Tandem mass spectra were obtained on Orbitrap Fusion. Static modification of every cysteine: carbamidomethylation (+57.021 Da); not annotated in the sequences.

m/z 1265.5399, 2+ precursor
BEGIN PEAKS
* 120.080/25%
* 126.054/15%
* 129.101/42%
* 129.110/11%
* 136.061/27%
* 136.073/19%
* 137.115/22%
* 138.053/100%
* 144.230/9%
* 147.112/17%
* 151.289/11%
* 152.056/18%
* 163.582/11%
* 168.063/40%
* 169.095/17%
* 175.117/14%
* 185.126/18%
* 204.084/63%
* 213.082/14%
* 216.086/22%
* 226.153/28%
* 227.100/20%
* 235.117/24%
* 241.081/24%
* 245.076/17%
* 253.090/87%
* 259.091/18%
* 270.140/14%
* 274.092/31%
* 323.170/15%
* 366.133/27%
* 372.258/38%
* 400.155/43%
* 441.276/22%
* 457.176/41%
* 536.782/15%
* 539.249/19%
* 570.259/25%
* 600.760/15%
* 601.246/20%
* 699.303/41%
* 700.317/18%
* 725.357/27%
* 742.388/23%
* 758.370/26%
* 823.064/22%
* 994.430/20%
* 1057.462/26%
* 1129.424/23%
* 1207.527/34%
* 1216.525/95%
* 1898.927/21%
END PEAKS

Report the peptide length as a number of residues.
22 residues.

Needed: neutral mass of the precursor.
In daltons, 2529.065, from (m/z − 1.00728) × 2.

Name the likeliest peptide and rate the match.
DHFGLEGDEESTMLEDSVS[Phospho]PKK - 98%

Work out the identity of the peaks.
- 120.080: F immonium
- 129.101: y1-H2O
- 147.112: y1
- 253.090: b2
- 372.258: y3
- 400.155: b3
- 441.276: y4-H3PO4
- 457.176: b4
- 539.249: y4
- 570.259: b5
- 699.303: b6
- 700.317: b6 13C
- 725.357: y6
- 742.388: y7-H3PO4
- 1129.424: b10
- 1216.525: precursor-H3PO4^2